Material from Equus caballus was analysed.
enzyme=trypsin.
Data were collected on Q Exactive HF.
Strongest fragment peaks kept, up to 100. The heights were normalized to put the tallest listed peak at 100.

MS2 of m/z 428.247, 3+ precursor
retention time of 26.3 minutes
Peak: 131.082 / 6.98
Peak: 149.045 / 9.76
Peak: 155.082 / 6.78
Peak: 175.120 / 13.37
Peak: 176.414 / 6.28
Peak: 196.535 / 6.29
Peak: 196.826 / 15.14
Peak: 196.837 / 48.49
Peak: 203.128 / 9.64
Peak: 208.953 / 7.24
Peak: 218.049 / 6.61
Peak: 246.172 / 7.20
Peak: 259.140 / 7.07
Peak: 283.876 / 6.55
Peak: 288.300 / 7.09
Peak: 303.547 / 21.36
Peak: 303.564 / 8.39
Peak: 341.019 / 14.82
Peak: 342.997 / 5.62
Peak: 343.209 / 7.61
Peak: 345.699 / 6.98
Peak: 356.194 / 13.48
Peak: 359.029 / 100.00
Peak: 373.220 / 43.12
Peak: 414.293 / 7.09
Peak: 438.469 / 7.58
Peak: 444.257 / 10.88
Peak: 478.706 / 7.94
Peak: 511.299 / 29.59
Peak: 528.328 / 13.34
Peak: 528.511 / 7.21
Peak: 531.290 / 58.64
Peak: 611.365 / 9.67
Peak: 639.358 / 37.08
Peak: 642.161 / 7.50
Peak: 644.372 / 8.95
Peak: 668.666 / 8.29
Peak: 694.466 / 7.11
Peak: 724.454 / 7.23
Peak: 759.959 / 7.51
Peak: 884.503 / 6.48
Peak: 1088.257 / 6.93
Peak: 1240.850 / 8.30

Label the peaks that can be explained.
y1+ +R 175.120, y3+ +PT 373.220, y4+ +A 444.257, y5+ +S 531.290, y6+ +L 644.372, b3+ +VSR 343.209, b5+ +PA 511.299, b6+ +Q 639.358, y2-NH3+ 259.140, y3-NH3+ 356.194, a6+ 611.365

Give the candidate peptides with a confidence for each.
VSRPAQLSAPTR
How sure: 99%

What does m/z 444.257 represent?
At m/z 444.257: y4+, corresponding to the last 4 residues (APTR), charge 1+.

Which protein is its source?
Collagen alpha-2(XI) chain (COL11A2, A0A9L0SVZ6), residues 62 to 73.

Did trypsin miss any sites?
There are none.